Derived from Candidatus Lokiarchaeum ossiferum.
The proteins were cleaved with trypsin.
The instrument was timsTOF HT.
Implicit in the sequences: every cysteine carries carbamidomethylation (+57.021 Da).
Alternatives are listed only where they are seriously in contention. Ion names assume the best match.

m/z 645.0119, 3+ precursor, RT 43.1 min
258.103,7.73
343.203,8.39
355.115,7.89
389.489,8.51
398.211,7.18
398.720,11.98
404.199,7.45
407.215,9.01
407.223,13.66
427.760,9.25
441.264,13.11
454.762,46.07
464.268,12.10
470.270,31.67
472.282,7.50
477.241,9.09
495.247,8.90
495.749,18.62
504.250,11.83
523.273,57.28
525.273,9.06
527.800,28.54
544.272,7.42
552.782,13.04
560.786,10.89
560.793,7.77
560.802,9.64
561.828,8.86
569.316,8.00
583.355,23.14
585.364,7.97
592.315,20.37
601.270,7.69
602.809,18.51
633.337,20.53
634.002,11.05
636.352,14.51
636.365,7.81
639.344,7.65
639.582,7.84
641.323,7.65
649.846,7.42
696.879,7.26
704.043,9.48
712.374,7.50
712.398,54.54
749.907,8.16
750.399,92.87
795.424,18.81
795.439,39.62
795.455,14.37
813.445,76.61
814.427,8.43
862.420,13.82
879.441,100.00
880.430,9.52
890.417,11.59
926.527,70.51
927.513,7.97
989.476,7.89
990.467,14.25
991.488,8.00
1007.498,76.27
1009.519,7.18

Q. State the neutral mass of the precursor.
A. The expression (m/z − 1.00728) × 3 evaluates to 1932.014 Da.

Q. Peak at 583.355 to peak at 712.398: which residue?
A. Taking the difference yields 129.043, in agreement with glutamate (E), residue mass 129.043.

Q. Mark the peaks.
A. 523.273 is y5 | 636.352 is y6 +I | 750.399 is y7 +N | 879.441 is y8 +E | 1007.498 is y9 +Q | 504.250 is y9(2+) | 560.793 is y10(2+) +L | 470.270 is b4 | 583.355 is b5 +L | 712.398 is b6 +E | 813.445 is b7 +T | 407.223 is b7(2+) | 926.527 is b8 +L | 527.800 is b9(2+) +Q | 592.315 is b10(2+) +E | 862.420 is y8-NH3 | 989.476 is y9-H2O | 990.467 is y9-NH3 | 495.247 is y9-H2O(2+) | 602.809 is y11-NH3(2+) | 795.439 is b7-H2O | 454.762 is b8-H2O(2+) | 696.879 is b12-H2O(2+) | 639.344 is precursor-NH3(3+)

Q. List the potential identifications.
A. RLAELETLQENISSTTK [99%]

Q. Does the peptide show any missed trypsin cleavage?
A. 1, on the C-terminal side of R1.